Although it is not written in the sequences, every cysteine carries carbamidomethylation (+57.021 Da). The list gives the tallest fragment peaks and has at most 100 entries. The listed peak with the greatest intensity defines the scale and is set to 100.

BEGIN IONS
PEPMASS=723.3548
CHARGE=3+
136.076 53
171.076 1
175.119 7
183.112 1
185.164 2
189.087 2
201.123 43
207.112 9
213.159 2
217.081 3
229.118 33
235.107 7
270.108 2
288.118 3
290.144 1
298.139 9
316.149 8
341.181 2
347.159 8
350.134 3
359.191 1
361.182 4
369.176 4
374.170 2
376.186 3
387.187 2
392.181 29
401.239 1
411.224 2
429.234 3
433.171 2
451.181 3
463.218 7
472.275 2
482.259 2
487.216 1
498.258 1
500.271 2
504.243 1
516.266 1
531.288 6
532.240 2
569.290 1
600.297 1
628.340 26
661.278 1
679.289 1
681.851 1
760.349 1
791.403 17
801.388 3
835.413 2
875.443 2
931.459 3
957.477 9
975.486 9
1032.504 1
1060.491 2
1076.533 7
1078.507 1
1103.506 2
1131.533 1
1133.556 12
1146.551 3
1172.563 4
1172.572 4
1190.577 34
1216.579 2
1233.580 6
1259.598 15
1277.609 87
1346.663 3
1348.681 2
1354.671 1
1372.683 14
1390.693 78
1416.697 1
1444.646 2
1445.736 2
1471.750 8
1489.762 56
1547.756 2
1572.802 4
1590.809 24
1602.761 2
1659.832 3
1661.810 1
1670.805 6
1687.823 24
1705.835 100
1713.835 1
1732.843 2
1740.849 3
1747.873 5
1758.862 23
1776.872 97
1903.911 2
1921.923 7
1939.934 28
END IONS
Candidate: none found
Observed mass: 2167.043 Da

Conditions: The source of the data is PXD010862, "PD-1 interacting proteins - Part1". Sample origin: Mus musculus. The sample: material: CD4+ effector T cells; extract: Strep-Tactin affinity purification of PD-1 complexes. Proteins were proteolysed with trypsin. What were the spectra measured on? Orbitrap Fusion Lumos. Note that fragments of known charge are reported as if singly charged.